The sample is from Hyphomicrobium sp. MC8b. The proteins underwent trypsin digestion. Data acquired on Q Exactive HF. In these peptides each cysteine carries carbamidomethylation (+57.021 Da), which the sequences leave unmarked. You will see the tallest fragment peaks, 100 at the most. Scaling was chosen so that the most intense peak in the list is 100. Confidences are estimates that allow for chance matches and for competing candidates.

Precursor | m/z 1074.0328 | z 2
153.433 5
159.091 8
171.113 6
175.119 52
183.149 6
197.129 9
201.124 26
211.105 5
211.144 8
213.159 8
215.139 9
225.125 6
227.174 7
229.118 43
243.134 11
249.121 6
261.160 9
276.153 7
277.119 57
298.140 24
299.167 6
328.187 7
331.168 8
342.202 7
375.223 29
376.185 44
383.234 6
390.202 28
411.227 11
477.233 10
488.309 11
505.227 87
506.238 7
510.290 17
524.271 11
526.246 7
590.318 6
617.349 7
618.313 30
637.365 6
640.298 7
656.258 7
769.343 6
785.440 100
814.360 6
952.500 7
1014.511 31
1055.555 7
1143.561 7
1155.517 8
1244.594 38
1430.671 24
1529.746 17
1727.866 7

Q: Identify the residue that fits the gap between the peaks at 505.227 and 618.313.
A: The interval measures 113.086 and matches leucine or isoleucine (L/I), residue mass 113.084.

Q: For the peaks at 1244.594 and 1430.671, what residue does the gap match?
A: Measured gap 186.077 versus residue mass 186.079: a match to tryptophan (W).

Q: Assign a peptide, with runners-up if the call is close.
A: DLFEIVWTEGGDPAEIVEK (confident, 99%)

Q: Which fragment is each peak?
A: 159.091 [imm W], 201.124 [a2], 211.105 [b2-H2O], 213.159 [IV internal], 215.139 [EI-CO internal], 225.125 [EI-H2O internal], 229.118 [b2], 243.134 [EI internal], 249.121 [FE-CO internal], 261.160 [LF internal], 276.153 [y2], 277.119 [FE internal], 298.140 [PAE internal], 342.202 [EIV internal], 375.223 [y3], 376.185 [b3], 390.202 [LFE internal], 477.233 [a4], 488.309 [y4], 505.227 [b4], 510.290 [PAEIV internal], 590.318 [a5], 617.349 [y5], 618.313 [b5], 785.440 [y7], 1014.511 [y10], 1143.561 [y11], 1244.594 [y12], 1430.671 [y13], 1529.746 [y14]

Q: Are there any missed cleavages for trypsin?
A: None present.

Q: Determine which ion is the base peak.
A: Identity of m/z 785.440: y7 - the last 7 residues (PAEIVEK), charge 1+.